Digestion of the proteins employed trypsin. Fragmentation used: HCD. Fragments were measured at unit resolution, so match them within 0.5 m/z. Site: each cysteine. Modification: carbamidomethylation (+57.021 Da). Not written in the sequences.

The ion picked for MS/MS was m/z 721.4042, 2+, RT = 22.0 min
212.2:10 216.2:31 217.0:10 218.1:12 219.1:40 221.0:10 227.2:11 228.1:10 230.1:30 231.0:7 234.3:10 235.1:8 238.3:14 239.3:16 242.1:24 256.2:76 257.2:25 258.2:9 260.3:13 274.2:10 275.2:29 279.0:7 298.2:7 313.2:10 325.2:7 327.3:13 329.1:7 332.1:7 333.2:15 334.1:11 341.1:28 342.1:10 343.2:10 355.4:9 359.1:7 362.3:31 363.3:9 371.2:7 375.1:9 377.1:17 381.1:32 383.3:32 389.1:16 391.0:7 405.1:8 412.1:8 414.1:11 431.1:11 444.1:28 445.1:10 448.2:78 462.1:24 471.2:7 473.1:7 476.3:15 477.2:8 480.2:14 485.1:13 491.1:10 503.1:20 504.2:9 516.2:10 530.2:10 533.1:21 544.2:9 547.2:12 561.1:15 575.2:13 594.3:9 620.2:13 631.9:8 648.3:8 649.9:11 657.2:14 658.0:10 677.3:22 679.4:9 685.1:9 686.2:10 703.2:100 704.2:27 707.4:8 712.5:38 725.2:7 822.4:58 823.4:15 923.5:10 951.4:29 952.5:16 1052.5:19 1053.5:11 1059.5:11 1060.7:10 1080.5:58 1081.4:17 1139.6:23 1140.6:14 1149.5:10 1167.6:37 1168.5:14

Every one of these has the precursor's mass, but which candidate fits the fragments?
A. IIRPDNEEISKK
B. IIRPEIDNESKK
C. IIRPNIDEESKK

Option C: IIRPNIDEESKK. The number of matched b and y ions is 11 for A, 13 for B and 18 for C.

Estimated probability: 99%
Peak annotations:
ion	m/z
b7	822.4
b9	1080.5
parent-H2O^2	712.5
b10	1167.6
b3	383.3
y3	362.3
b8	951.4
y2	275.2
b9 M+1	1081.4
b8 M+1	952.5
b7 M+1	823.4
b4	480.2
b10 M+1	1168.5
y5	620.2
y9	1059.5
b2	227.2
b10-H2O	1149.5
y4	491.1
b5	594.3
a3	355.4
y3 M+1	363.3
b6	707.4
b11^2	648.3
y6-H2O^2	359.1